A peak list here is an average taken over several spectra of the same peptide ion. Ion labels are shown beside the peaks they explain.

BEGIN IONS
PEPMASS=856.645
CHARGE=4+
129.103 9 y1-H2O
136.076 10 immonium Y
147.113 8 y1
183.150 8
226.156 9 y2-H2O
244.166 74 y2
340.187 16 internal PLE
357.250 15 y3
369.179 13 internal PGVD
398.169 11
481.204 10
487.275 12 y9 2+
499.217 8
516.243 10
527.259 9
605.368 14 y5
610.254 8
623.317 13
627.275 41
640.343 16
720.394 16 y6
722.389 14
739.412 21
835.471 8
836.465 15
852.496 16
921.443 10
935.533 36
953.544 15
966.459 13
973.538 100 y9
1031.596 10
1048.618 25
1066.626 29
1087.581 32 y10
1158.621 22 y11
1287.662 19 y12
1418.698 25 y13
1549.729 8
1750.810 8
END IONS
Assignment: QPLEYFAAEYQM[Oxidation]GLSNM[Oxidation]MEANPGVDTFLPK
Confidence: 0.65
Other possibilities: QPLEYFAAEYQM[Oxidation]GLSNMM[Oxidation]EANPGVDTFLPK [0.15]; QPLEYFAAEYQMGLSNM[Oxidation]M[Oxidation]EANPGVDTFLPK [0.10]
Taxon: Escherichia coli

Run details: The sample was sourced from Escherichia coli. MS2 fragmentation method: HCD.